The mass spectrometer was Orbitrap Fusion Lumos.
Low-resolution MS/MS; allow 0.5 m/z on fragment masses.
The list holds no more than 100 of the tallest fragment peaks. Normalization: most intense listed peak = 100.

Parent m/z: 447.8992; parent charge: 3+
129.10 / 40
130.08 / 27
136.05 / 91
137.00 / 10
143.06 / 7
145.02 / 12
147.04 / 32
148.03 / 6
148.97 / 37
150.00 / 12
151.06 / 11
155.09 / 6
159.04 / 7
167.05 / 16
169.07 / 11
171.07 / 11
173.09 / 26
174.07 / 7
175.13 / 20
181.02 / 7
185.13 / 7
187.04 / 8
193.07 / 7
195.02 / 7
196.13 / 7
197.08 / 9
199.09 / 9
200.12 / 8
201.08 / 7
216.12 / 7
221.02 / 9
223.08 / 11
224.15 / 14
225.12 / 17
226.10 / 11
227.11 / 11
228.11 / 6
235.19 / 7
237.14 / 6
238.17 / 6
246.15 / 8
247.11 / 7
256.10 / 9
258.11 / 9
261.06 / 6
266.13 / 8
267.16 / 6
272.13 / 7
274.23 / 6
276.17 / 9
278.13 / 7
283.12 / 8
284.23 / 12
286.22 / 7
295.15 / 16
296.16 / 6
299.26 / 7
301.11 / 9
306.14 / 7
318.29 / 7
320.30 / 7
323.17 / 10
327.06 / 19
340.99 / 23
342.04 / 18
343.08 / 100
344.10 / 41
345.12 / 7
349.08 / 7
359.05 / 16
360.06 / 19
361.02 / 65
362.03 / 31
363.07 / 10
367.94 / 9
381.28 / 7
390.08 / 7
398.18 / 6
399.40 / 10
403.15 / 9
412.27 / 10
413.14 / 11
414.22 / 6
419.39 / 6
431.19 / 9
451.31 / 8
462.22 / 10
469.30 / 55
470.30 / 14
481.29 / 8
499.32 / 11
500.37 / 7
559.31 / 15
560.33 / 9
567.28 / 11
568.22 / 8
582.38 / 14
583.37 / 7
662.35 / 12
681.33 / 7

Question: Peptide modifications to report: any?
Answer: Yes, modified as follows: phosphorylation on S9.

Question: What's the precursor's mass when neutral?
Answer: (m/z − 1.00728) × 3 = 1340.676 Da.

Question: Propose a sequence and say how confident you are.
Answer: TAKPTYLGS[Phospho]PVK
P(correct): 98%
Lower-ranked matches: none

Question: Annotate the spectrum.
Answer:
ion	m/z
y1-H2O	129.10
Imm-Y	136.05
a2	145.02
y1	147.04
b2	173.09
y2	246.15
b3-H2O	283.12
b3	301.11
y6^2	340.99
y3	343.08
b4	398.18
y4-H3PO4	412.27
b9-H3PO4^2	451.31
y5-H3PO4	469.30
y5-H3PO4 M+1	470.30
b5	499.32
y5	567.28
b6	662.35